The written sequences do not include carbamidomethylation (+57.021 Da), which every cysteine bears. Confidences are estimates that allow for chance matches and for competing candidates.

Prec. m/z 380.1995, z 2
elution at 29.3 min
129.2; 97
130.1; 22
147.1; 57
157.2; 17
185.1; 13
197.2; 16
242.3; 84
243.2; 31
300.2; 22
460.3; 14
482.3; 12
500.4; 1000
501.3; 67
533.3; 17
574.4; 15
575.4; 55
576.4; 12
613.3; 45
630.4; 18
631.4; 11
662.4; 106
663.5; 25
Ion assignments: y1-H2O at 129.2; y1 at 147.1; a2 at 157.2; b2 at 185.1; y2-H2O at 242.3; b3 at 300.2; b5-H2O at 482.3; b5 at 500.4; b5 isotope at 501.3; y5 at 575.4; y5 isotope at 576.4; b6 at 613.3; y6 at 662.4; y6 isotope at 663.5
Peptide: PSDAELK - 0.98
Modified residues: none
Molecular formula: C32H54N8O13
Precursor error: +4.5 ppm
Bond coverage: 5 of 6
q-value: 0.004
Order not fixed by the main ion series: A4-E5

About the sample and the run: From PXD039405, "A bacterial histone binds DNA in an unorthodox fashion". Recorded for this sample: organism: Bdellovibrio bacteriovorus; material: cells; extract: sucrose gradient top fraction (soluble cytosolic proteins); method: LTQ Orbitrap Velos, CID, 120 min stepped gradient. enzyme=trypsin. Fragment ions were generated by CID. Fragment tolerance: 0.5 m/z.